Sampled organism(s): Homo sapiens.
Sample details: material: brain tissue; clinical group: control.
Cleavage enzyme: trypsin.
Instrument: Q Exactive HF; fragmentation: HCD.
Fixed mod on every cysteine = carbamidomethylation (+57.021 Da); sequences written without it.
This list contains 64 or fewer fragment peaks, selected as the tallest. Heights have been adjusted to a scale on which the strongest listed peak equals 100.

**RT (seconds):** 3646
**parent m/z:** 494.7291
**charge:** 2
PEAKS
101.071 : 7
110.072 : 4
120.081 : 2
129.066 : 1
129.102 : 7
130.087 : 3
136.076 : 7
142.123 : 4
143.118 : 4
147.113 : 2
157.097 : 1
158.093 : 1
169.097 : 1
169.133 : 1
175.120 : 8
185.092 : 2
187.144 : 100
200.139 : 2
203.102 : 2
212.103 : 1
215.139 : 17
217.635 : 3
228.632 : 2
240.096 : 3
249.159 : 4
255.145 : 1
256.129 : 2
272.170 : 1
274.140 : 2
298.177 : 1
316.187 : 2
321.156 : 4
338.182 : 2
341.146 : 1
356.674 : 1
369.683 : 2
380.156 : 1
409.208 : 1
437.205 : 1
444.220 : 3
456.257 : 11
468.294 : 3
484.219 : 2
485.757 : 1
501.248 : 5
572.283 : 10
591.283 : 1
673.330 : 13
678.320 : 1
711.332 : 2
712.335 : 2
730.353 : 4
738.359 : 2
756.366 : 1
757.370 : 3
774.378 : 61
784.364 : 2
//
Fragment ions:
101.071: Q immonium
120.081: F immonium
158.093: y1-NH3+
175.120: y1+
212.103: a2+
240.096: b2+
380.156: b4-H2O+
444.220: y4+
591.283: y5+
678.320: y6+
ID: [-17.0265]-QQASFPGDR, probable
Modifications: cyclisation to pyroglutamate on the N-terminus
Chemical formula: C42H61N13O15
Theoretical neutral mass: 987.4410 Da
Precursor mass error: +2.7 ppm
Intensity explained: 8%
Backbone bonds with an ion: 5 of 8
Protein match: Neurofascin (NFASC, O94856)